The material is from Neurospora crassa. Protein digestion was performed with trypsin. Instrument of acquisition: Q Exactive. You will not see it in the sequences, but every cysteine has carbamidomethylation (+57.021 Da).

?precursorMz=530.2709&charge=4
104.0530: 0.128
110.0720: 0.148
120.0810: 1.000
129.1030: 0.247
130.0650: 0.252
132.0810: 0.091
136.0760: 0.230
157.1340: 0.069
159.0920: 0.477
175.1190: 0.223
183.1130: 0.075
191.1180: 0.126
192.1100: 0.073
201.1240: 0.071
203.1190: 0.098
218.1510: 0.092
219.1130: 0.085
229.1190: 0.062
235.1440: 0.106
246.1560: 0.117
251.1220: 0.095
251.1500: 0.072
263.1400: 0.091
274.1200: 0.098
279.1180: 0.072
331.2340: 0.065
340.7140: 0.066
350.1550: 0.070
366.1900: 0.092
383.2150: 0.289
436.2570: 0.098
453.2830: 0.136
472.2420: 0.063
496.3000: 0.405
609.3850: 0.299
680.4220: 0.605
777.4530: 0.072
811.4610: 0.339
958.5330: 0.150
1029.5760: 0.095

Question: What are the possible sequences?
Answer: IDDKLCSWAAFMALLHAR
Estimated probability: 99%

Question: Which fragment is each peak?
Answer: F immonium = 120.0810; y6 = 680.4220; W immonium = 159.0920; y4 = 496.3000; y7 = 811.4610; y5 = 609.3850; y3 = 383.2150; y1 = 175.1190; y8 = 958.5330; H immonium = 110.0720; M immonium = 104.0530; int AF-CO = 191.1180; y2 = 246.1560; int LC = 274.1200; y9 = 1029.5760; int FM-CO = 251.1220; y3-NH3 = 366.1900; int AF = 219.1130; y3++ = 192.1100; int LH = 251.1500; int FM = 279.1180; a2 = 201.1240; int AFM = 350.1550; y6++ = 340.7140; b4 = 472.2420; b2 = 229.1190